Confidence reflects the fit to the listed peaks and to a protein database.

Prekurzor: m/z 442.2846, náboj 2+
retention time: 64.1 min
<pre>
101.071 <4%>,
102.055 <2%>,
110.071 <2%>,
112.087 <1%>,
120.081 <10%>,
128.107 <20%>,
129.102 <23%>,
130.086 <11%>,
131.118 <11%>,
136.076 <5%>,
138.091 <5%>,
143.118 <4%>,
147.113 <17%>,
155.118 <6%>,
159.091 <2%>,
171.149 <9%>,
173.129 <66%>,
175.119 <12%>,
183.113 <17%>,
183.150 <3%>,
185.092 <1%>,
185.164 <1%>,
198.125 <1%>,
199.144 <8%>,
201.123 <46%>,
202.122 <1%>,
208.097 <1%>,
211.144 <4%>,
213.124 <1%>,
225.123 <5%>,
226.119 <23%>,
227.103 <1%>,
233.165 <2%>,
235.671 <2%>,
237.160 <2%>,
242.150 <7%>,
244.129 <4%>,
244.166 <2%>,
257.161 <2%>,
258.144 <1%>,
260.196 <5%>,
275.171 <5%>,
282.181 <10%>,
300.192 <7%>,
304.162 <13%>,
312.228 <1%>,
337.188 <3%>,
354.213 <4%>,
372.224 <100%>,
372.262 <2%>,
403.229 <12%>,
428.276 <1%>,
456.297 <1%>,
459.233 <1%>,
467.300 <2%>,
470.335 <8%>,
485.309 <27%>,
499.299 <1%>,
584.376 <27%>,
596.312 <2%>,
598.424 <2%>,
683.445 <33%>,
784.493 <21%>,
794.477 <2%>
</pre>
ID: VTVVLPQK
Confidence: confident
Mods: none
Molecular formula: C41H74N10O11
Matched intensity: 74%
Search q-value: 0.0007
Protein: Reelin (Reln, Q60841)
Peak assignments: Q immonium = 101.071, y(1)-H2O = 129.102, y(1)-NH3 = 130.086, y(1) = 147.113, int VV-CO = 171.149, a(2) = 173.129, b(2)-H2O = 183.113, int LP-CO = 183.150, int PQ-CO = 198.125, int VV = 199.144, b(2) = 201.123, int LP = 211.144, int PQ = 226.119, y(2)-H2O = 257.161, y(2)-NH3 = 258.144, y(2) = 275.171, b(3)-H2O = 282.181, b(3) = 300.192, int VVL = 312.228, y(3)-H2O = 354.213, y(3) = 372.224, y(4)-H2O = 467.300, y(4) = 485.309, y(5) = 584.376, y(6) = 683.445, y(7) = 784.493

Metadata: Sample organism: Mus musculus. 5 µL CSF denatured in urea/thiourea, reduced with DTT, alkylated with IAA, digested with LysC and trypsin, desalted on C18 StageTips; label-free 270 min nanoLC on 50 cm PepMap C18, Q Exactive top-10 DDA, two technical replicates. Digest: trypsin. Note that the data were acquired on Q Exactive with HCD fragmentation.